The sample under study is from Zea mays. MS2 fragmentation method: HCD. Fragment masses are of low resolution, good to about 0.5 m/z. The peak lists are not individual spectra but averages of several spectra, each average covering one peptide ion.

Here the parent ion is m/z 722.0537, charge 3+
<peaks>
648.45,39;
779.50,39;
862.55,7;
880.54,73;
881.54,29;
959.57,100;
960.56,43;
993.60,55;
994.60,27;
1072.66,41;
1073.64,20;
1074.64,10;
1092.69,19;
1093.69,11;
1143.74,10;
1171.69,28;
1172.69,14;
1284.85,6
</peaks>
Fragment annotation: [(648.45, "y5"), (779.50, "y6 +M"), (880.54, "y7 +T"), (993.60, "y8 +L"), (1092.69, "y9 +V"), (959.57, "b9"), (1072.66, "b10 +I"), (1171.69, "b11 +V"), (1284.85, "b12 +L"), (1143.74, "a11"), (881.54, "y7 iso1"), (960.56, "b9 iso1"), (994.60, "y8 iso1"), (1073.64, "b10 iso1"), (1093.69, "y9 iso1"), (1172.69, "b11 iso1")]
Ranking:
1. LRDGVTTTDIVLTMTQMLR: 90%
Formula: C91H162N26O30S2
Monoisotopic mass: 2163.1392 Da
Order not shown by the fragments: L1-D9, T15-R19